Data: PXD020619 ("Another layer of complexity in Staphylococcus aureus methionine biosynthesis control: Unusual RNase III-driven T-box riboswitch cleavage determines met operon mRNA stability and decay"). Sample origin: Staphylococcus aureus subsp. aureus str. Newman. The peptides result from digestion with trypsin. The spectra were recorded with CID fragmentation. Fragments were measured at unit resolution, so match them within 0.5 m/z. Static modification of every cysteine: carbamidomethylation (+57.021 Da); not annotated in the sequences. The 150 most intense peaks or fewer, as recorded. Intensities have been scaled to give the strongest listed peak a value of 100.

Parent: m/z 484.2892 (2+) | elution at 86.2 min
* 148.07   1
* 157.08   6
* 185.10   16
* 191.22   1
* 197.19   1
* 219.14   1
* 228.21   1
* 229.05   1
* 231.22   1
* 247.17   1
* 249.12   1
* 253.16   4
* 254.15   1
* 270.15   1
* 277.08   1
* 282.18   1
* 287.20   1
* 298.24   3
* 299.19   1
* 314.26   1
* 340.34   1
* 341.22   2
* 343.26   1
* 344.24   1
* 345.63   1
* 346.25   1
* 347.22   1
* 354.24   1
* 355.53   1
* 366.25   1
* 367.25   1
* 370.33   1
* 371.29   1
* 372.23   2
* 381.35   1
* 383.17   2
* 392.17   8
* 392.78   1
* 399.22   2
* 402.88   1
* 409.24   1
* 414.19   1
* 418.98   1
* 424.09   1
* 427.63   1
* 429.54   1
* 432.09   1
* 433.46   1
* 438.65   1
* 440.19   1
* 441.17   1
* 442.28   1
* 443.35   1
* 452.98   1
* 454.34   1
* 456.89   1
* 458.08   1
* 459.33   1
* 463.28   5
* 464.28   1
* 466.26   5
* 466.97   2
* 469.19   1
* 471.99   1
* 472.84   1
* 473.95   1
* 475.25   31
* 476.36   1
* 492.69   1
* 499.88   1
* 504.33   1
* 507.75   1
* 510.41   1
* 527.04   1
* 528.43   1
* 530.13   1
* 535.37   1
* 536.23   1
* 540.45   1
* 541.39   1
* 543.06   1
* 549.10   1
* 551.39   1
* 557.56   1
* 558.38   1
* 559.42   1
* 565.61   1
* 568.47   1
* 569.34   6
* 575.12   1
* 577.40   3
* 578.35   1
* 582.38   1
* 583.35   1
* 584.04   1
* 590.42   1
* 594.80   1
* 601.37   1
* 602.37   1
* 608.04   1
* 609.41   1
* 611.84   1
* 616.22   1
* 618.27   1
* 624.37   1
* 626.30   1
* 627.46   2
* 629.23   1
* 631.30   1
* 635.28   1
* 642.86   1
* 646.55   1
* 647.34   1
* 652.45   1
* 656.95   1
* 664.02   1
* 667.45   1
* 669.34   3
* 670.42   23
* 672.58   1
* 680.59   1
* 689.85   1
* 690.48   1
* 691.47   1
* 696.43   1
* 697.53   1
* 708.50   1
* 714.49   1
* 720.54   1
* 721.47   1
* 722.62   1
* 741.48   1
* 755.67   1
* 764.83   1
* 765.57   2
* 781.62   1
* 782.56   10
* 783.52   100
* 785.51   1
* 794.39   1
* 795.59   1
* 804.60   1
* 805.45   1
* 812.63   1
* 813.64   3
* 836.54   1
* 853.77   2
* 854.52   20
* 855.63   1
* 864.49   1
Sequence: IALTEVWK(+8.01)
ID confidence: very strong
Precursor error: +0.9 ppm; Intensity explained: 67%; Bond coverage: 5 of 7; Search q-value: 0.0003; Protein match: Formate--tetrahydrofolate ligase (fhs, A6QHR5); Residues: 403-410; Species: Staphylococcus aureus; Precursor neutral mass: 966.564 Da; Order not fixed by the main ion series: E5-W7
Ions assigned:
y4 569.34
y5 670.42
y6 783.52
y6^2+ 392.17
y7 854.52
b2 185.10
b3 298.24
b4 399.22
b7 813.64
a2 157.08
parent-H2O^2+ 475.25
y7 isotope 855.63